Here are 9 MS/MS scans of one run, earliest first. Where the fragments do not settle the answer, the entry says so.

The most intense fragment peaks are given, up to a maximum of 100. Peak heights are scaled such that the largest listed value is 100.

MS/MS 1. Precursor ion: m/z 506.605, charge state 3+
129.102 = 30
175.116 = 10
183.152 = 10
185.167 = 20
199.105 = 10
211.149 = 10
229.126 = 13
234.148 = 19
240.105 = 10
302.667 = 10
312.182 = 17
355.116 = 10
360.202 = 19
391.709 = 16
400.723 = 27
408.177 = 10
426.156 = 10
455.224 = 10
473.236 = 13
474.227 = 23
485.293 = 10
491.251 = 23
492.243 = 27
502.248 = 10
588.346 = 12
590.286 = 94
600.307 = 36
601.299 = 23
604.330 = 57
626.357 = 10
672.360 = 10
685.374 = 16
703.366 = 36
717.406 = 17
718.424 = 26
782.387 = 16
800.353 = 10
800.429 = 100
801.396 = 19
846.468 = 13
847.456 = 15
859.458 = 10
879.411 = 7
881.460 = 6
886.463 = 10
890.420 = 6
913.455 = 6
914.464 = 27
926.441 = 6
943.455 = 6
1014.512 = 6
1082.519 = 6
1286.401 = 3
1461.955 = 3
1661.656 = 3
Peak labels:
234.148  y2
491.251  y4
604.330  y5
302.667  y5(2+)
717.406  y6
846.468  y7
600.307  b5
913.455  b8
129.102  y1-18
473.236  y4-18
474.227  y4-17
1014.512  y9-18
914.464  b8+i
Sequences that fit:
#1 KVEQDAELLQESK at M+1 (probable, 85%)
Monoisotopic mass: 1515.7781 Da | Backbone bonds with an ion: 6 of 12 | Stretches of unproven order: K1-D5, Q10-E11, S12-K13

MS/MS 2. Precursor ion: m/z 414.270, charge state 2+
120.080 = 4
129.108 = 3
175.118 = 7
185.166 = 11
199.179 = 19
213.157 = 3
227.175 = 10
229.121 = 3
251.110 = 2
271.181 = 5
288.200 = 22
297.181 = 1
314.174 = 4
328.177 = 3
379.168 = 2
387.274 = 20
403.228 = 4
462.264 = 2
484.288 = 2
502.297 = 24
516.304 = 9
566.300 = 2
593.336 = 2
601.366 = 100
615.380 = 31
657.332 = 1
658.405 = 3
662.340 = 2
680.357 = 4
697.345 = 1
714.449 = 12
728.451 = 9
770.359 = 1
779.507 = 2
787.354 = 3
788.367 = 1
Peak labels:
175.118  y1
288.200  y2
387.274  y3
502.297  y4
601.366  y5
714.449  y6
227.175  b2
484.288  y4-18
199.179  a2
185.166  internal IV-28
213.157  internal IV
Sequences that fit:
#1 LIVDVIR (probable, 85%)
#2 LIVDVLR (unlikely, 10%)
The I/L forms fit the peaks equally well.
Monoisotopic mass: 826.5276 Da | Backbone bonds with an ion: 6 of 6 | Stretches of unproven order: none

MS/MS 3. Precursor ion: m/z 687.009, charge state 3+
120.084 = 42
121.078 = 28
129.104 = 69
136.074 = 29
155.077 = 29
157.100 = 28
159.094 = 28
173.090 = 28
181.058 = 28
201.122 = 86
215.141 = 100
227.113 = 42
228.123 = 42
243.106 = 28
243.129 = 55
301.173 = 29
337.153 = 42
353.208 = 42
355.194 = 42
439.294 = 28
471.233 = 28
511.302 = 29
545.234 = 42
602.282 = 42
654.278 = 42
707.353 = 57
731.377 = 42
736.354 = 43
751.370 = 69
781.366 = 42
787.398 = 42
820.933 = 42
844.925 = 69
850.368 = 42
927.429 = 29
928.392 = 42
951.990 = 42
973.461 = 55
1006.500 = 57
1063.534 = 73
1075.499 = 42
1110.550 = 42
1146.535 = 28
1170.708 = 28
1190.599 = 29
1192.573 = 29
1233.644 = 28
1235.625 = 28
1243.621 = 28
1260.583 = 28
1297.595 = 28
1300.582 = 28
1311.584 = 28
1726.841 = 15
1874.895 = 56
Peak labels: no ion series assigned
Sequences that fit: no confident match

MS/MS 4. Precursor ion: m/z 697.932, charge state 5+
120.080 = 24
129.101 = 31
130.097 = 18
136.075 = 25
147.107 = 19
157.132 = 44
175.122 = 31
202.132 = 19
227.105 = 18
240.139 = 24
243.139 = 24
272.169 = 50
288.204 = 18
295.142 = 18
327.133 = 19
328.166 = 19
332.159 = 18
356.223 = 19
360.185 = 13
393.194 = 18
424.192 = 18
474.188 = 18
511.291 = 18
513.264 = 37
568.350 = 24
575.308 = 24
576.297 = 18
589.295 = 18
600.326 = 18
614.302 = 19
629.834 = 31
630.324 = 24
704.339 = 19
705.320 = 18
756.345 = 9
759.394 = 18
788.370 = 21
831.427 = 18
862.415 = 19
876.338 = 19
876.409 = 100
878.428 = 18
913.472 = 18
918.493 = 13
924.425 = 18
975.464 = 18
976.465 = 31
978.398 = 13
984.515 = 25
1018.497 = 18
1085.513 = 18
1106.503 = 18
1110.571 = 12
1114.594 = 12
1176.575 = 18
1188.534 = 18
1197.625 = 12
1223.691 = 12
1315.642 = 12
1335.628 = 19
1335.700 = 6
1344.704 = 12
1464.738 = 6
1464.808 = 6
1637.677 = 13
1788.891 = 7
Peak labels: no ion series assigned
Sequences that fit: no peptide assigned

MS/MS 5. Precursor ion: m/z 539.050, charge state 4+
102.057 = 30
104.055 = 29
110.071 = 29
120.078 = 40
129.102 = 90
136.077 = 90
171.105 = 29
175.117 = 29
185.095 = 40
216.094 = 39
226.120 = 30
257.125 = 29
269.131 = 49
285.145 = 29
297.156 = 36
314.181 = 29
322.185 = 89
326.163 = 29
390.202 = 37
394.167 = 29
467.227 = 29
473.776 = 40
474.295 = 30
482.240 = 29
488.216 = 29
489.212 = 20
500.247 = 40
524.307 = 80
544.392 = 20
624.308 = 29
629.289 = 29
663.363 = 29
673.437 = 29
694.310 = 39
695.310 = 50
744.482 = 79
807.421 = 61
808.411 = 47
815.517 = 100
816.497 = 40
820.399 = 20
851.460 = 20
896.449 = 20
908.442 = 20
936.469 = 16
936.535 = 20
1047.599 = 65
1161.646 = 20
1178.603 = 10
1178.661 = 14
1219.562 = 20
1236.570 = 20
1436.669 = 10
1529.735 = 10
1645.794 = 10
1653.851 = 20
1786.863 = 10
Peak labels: no ion series assigned
Sequences that fit: no reliable match

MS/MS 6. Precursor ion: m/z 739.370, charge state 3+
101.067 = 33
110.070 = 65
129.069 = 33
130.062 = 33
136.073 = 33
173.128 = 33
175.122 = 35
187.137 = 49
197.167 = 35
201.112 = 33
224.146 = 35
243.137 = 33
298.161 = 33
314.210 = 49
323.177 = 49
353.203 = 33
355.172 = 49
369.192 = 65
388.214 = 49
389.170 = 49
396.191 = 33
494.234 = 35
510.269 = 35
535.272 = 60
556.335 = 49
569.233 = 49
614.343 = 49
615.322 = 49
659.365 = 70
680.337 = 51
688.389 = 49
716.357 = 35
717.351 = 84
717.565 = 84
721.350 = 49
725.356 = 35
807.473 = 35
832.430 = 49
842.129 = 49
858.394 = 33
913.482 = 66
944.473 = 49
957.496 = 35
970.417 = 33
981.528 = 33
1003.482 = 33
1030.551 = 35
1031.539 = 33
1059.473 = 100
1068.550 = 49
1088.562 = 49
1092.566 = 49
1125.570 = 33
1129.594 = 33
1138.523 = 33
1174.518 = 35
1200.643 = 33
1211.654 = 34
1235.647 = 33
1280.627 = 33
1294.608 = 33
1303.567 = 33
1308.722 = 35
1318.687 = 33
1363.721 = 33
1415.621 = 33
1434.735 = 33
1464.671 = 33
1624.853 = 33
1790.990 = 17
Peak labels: no ion series assigned
Sequences that fit: unknown

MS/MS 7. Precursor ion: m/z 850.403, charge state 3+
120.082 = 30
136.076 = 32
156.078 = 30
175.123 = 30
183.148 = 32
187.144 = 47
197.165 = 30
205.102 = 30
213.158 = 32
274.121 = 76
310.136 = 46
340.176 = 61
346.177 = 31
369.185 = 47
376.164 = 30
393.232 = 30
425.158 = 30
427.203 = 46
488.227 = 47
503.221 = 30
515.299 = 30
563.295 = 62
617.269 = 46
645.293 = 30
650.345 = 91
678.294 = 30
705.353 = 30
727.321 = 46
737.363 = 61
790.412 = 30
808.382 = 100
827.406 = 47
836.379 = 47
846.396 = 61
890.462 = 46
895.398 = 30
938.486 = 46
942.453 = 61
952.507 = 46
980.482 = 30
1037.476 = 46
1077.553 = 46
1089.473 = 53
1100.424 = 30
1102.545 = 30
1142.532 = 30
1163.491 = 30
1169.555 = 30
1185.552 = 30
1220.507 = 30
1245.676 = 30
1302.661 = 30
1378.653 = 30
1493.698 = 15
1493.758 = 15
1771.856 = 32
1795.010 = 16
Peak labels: no ion series assigned
Sequences that fit: unknown

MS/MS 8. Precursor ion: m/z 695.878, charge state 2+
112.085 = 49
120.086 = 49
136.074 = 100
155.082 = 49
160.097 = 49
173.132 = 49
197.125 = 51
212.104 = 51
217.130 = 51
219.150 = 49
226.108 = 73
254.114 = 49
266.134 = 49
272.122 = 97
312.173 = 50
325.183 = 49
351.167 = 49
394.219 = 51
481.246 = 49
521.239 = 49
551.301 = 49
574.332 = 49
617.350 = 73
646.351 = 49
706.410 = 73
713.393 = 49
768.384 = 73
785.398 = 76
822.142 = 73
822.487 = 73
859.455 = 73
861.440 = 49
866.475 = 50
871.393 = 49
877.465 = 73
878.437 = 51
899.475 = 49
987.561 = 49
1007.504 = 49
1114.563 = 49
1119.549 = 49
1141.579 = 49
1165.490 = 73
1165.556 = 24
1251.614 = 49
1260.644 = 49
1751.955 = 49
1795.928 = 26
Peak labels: no ion series assigned
Sequences that fit: no reliable match

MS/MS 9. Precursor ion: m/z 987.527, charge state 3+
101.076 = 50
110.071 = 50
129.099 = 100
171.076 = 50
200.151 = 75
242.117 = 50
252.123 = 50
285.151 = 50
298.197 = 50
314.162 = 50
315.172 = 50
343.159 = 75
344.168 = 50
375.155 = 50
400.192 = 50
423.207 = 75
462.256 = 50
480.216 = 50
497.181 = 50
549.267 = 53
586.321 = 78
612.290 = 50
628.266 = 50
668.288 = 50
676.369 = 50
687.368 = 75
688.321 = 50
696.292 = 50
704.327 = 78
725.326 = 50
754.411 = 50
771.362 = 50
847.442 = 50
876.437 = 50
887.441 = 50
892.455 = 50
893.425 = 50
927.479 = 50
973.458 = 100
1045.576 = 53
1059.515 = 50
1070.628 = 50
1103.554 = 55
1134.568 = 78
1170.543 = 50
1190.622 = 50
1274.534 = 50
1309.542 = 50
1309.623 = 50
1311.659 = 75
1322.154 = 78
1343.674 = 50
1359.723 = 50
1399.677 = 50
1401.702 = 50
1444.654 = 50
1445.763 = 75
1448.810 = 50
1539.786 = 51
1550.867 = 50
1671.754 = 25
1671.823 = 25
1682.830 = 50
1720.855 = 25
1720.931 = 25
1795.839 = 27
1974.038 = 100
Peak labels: no ion series assigned
Sequences that fit: unassigned

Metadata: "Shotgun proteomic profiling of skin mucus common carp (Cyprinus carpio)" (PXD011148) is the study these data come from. Sample from Cyprinus carpio. Sample details: material: skin mucus; treatment: Ichthyophthirius multifiliis exposure by cohabitation; time: 9 days post-exposure; group: exposed 9 days. Digestion was done with trypsin. Source instrument: TripleTOF 5600.